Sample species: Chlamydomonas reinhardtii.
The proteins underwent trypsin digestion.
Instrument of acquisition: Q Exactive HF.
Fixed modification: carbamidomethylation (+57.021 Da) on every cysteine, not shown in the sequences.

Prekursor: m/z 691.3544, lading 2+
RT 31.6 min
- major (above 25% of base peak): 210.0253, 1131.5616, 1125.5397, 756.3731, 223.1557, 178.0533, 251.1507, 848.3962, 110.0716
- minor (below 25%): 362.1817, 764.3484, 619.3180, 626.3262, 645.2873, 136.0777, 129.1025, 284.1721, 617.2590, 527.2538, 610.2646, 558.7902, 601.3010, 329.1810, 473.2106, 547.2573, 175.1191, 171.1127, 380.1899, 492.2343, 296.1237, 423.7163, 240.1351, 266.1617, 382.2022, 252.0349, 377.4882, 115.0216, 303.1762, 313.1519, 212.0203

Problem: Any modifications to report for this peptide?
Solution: Nope.

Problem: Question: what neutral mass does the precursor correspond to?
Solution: It is 1380.694 Da, since (m/z − 1.00728) × 2 gives that value.

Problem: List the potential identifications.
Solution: HLEFVHTYAHK
Est. probability: 0.99
Also possible: n/a

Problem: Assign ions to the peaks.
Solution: 110.0716 is H immonium, 129.1025 is y1-H2O, 136.0777 is Y immonium, 223.1557 is a2, 251.1507 is b2, 266.1617 is y2-H2O, 284.1721 is y2, 362.1817 is b3-H2O, 380.1899 is b3, 382.2022 is b6++, 423.7163 is b7-H2O++, 473.2106 is int. HTYA, 527.2538 is b4, 601.3010 is y5-H2O, 619.3180 is y5, 626.3262 is b5, 756.3731 is y6, 1131.5616 is y9

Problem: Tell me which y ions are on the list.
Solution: y2, y5, y6 and y9.